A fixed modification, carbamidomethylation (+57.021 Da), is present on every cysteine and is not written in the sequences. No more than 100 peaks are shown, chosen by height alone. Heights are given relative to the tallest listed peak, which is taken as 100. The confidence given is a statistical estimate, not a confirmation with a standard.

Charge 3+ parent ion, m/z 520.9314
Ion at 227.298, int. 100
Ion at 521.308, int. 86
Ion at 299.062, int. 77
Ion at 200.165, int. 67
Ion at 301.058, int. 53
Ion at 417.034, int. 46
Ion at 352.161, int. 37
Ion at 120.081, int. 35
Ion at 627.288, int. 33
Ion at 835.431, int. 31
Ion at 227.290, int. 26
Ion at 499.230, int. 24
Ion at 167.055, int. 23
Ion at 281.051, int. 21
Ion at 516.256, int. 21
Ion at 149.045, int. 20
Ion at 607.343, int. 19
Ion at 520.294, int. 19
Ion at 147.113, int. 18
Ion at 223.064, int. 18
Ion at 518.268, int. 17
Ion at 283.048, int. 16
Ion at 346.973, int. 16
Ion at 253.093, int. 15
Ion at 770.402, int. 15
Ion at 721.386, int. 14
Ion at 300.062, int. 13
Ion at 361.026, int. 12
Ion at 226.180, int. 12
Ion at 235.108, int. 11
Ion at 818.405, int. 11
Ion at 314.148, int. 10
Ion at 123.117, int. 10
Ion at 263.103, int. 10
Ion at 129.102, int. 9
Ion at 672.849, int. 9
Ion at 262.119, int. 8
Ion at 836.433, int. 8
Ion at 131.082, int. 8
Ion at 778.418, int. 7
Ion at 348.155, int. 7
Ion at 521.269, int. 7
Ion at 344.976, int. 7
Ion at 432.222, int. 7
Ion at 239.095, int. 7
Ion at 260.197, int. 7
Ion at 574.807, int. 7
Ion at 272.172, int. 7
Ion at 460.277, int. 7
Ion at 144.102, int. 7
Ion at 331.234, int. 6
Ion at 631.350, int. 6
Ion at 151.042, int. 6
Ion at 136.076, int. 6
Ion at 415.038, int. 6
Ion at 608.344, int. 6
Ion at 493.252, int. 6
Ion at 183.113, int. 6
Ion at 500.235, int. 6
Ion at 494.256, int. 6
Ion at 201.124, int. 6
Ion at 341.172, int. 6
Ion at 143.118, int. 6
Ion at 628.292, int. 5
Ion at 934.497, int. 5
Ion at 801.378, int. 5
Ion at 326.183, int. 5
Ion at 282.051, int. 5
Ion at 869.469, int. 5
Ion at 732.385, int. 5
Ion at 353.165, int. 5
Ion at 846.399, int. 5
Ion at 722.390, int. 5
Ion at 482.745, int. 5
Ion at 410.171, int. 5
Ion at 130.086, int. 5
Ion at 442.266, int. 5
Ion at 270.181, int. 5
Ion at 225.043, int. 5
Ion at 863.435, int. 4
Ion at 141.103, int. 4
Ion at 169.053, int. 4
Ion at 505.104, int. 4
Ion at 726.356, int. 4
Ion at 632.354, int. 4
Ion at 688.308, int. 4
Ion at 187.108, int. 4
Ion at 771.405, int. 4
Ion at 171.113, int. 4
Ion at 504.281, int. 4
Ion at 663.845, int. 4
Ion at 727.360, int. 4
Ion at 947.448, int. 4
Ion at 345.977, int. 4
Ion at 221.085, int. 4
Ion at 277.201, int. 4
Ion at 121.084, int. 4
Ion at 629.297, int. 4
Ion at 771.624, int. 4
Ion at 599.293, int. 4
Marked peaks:
147.113 → y(1)
260.197 → y(2)
331.234 → y(3)
460.277 → y(4)
607.343 → y(5)
721.386 → y(6)
835.431 → y(7)
934.497 → y(8)
253.093 → b(2)
352.161 → b(3)
499.230 → b(4)
627.288 → b(5)
314.148 → b(5)²⁺
726.356 → b(6)
129.102 → y(1)-H2O
130.086 → y(1)-NH3
442.266 → y(4)-H2O
818.405 → y(7)-NH3
599.293 → a(5)
348.155 → FEA internal
120.081 → immonium F
121.084 → immonium F isotope
353.165 → b(3) isotope
500.235 → b(4) isotope
608.344 → y(5) isotope
628.292 → b(5) isotope
629.297 → b(5) 2nd isotope
722.390 → y(6) isotope
727.360 → b(6) isotope
836.433 → y(7) isotope
Shortlist:
* DHVFQVNNFEALK, 0.99
Molecular formula: C71H105N19O21
Monoisotopic mass: 1559.7732 Da
Precursor mass error: -0.6 ppm
Protein: Integrin alpha-M (ITGAM, P11215)
Protein positions: 310-322
Taxon: Homo sapiens
Residues whose order the peaks leave open: D1-H2

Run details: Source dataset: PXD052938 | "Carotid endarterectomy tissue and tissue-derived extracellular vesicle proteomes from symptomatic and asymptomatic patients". The material is from Homo sapiens. Carotid endarterectomy specimens from symptomatic and asymptomatic patients were dissected into the maximally diseased plaque zone and adjacent marginal zones. Extracellular vesicles were isolated from each region and profiled by label-free proteomics alongside a subset of intact tissues. The aim is to see how the plaque vesicle proteome differs by symptom status and tissue region. Protease: trypsin. Measured on Orbitrap Exploris 480 (HCD).